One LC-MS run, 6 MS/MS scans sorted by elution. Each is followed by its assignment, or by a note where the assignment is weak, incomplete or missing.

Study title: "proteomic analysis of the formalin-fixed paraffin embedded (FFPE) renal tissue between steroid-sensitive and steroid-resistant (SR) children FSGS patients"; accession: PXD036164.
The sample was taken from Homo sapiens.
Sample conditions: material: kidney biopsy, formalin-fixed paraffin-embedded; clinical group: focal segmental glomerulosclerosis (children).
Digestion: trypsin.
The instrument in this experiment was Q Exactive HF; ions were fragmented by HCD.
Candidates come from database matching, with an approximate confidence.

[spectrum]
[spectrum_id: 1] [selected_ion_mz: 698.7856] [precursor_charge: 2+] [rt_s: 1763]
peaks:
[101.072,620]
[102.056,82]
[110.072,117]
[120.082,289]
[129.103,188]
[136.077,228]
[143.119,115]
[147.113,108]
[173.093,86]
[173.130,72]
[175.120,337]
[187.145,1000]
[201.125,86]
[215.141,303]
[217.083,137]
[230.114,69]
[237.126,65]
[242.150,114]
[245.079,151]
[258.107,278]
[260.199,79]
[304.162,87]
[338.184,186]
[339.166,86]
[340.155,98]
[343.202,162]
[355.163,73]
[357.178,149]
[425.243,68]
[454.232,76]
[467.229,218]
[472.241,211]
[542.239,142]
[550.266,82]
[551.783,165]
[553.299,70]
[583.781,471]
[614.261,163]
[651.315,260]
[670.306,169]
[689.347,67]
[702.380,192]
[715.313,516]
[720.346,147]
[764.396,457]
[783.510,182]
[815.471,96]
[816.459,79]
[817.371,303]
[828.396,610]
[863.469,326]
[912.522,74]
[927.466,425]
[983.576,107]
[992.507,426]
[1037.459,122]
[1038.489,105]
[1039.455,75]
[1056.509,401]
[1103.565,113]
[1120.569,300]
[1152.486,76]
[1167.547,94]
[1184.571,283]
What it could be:
1) DEDGYFQFM[Dioxidation]GR (40%)
Interpreted peaks: 101.072 [imm. Q] | 102.056 [imm. E] | 120.082 [imm. F] | 136.077 [imm. Y] | 175.120 [y1+] | 217.083 [a2+] | 245.079 [b2+] | 542.239 [y4+] | 670.306 [y5+] | 817.371 [y6+] | 1037.459 [y8+] | 1152.486 [y9+]

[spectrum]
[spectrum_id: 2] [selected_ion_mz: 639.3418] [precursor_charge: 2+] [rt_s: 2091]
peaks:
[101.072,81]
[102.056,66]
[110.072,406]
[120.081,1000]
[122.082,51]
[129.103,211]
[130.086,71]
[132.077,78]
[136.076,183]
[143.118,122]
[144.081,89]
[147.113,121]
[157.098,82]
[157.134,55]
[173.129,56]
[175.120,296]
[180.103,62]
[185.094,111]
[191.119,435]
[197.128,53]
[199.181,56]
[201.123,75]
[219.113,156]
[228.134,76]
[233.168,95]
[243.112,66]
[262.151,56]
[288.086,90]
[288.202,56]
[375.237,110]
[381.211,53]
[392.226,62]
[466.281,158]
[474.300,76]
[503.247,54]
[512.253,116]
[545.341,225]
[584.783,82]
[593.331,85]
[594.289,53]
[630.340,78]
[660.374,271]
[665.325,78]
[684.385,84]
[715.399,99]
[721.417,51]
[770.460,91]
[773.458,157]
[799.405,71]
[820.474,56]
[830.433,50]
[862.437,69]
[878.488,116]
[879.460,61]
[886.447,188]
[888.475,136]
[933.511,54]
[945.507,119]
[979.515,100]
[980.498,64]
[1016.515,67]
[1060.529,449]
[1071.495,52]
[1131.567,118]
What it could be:
1) [Formyl]-LLHSDAFPPPR (65%)
Interpreted peaks: 110.072 [imm. H] | 120.081 [imm. F] | 175.120 [y1+] | 392.226 [b3+] | 466.281 [y4+] | 503.247 [y9-H2O++] | 512.253 [y9++] | 594.289 [b5+] | 630.340 [precursor-H2O++] | 665.325 [b6+] | 684.385 [y6+] | 799.405 [y7+] | 886.447 [y8+]

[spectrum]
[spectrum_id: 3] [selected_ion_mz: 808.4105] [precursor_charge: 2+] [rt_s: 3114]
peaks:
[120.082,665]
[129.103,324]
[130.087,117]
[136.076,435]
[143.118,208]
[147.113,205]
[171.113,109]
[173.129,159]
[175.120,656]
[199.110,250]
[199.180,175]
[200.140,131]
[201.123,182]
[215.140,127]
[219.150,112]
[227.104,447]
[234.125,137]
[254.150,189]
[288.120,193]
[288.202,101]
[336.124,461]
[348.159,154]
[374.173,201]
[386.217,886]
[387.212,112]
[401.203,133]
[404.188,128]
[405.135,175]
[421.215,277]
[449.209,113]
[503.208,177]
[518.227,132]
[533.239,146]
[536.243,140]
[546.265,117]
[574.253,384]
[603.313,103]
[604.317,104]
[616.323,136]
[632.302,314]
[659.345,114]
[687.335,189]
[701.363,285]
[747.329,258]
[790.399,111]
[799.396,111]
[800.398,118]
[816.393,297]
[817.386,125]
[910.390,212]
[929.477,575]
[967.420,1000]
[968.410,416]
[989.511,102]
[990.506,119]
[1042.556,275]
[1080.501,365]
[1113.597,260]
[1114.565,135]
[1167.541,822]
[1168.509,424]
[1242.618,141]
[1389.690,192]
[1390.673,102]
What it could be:
1) PEFEAILDTVDPNR (99%)
Interpreted peaks: 120.082 [imm. F] | 175.120 [y1+] | 199.110 [a2+] | 227.104 [b2+] | 348.159 [int FEA] | 374.173 [b3+] | 386.217 [y3+] | 574.253 [b5+] | 659.345 [a6+] | 687.335 [b6+] | 701.363 [y6+] | 799.396 [precursor-H2O++] | 816.393 [y7+] | 929.477 [y8+] | 1042.556 [y9+] | 1113.597 [y10+] | 1389.690 [y12+]

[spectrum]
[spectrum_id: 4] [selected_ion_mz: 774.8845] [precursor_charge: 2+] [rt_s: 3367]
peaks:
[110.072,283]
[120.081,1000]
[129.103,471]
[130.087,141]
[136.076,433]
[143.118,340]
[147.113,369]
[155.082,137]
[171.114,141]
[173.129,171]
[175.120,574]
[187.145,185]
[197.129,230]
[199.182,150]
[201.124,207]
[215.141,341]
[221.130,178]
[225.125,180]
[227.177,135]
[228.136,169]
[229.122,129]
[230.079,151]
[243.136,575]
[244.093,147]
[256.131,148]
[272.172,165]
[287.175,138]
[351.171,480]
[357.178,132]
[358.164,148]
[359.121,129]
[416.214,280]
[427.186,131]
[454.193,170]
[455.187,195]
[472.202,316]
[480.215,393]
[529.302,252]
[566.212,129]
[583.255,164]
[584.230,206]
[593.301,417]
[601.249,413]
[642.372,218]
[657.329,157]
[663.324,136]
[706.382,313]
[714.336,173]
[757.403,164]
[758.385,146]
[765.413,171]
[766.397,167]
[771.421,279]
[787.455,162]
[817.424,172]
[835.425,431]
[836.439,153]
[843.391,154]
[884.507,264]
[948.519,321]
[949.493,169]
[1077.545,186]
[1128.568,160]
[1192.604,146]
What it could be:
1) [Formyl]-TLNDELEIIEGM[Oxidation]K (90%)
Interpreted peaks: 129.103 [y1-H2O+] | 130.087 [y1-NH3+] | 147.113 [y1+] | 215.141 [a2+] | 225.125 [b2-H2O+] | 243.136 [b2+] | 287.175 [y3-CH4SO+] | 351.171 [y3+] | 357.178 [b3+] | 358.164 [int DEL] | 359.121 [int NDE] | 416.214 [y4-CH4SO+] | 454.193 [b4-H2O+] | 472.202 [b4+] | 480.215 [y4+] | 529.302 [y5-CH4SO+] | 593.301 [y5+] | 601.249 [b5+] | 706.382 [y6+] | 714.336 [b6+] | 817.424 [y7-H2O+] | 835.425 [y7+] | 884.507 [y8-CH4SO+] | 948.519 [y8+] | 1077.545 [y9+]

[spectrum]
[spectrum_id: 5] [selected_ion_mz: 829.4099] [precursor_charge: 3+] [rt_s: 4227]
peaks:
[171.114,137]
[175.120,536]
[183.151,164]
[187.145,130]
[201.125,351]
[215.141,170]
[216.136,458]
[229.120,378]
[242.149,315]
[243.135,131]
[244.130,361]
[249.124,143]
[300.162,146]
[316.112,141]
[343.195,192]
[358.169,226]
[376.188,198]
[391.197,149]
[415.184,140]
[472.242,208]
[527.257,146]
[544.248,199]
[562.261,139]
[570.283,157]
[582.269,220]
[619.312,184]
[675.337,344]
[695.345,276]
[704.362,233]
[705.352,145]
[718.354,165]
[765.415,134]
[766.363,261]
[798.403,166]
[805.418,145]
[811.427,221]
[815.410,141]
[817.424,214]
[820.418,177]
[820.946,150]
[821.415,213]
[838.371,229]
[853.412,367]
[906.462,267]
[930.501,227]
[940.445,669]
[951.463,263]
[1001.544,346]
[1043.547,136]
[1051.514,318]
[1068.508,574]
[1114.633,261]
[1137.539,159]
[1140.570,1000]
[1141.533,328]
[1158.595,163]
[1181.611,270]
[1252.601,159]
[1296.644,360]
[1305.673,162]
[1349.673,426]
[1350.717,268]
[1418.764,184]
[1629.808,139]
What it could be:
1) EFVE[Carbamidomethyl]EFIWPAIQSSALYEDR (60%)
2) [Carbamidomethyl]-EFVEEFIWPAIQSSALYEDR (10%)
3) E[Carbamidomethyl]FVEEFIWPAIQSSALYEDR (5%)
Interpreted peaks (first sequence): 175.120 [y1+] | 249.124 [a2+] | 358.169 [b3-H2O+] | 376.188 [b3+] | 415.184 [int VE[Carbamidomethyl]E] | 544.248 [b4-H2O+] | 562.261 [b4+] | 675.337 [y12++] | 695.345 [y5+] | 766.363 [y6+] | 838.371 [b6+] | 853.412 [y7+] | 940.445 [y8+] | 951.463 [b7+] | 1068.508 [y9+] | 1137.539 [b8+] | 1181.611 [y10+] | 1252.601 [y11+] | 1349.673 [y12+]

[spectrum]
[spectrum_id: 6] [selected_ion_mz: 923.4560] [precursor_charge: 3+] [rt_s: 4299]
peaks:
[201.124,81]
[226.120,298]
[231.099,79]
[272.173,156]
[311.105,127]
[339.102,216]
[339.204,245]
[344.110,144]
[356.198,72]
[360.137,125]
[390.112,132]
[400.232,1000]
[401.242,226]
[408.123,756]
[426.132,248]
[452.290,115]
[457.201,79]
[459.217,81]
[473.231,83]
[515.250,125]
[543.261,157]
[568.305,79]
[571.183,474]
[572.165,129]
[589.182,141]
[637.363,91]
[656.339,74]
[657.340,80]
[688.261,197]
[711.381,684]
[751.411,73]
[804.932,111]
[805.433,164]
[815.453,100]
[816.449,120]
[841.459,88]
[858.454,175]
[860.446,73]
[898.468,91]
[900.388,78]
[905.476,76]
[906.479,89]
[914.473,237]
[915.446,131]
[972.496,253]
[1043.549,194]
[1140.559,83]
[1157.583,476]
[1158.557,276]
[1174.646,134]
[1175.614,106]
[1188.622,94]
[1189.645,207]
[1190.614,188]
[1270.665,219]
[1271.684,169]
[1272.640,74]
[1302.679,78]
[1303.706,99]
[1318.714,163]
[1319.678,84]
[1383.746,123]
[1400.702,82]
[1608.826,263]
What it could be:
1) [Formyl]-M[Oxidation]YSYVTEELPQLINANFPVDPQR (90%)
Interpreted peaks: 201.124 [int VT] | 226.120 [int PQ] | 231.099 [int TE] | 311.105 [a2+] | 339.102 [b2+] | 339.204 [int LPQ] | 356.198 [y6++] | 400.232 [y3+] | 408.123 [b3-H2O+] | 426.132 [b3+] | 452.290 [int LPQL] | 515.250 [y4+] | 571.183 [b4-H2O+] | 688.261 [b5+] | 711.381 [y6+] | 804.932 [y14++] | 805.433 [y14++ 13C] | 858.454 [y7+] | 972.496 [y8+] | 1140.559 [y10-NH3+] | 1157.583 [y10+] | 1270.665 [y11+] | 1383.746 [y12+] | 1608.826 [y14+]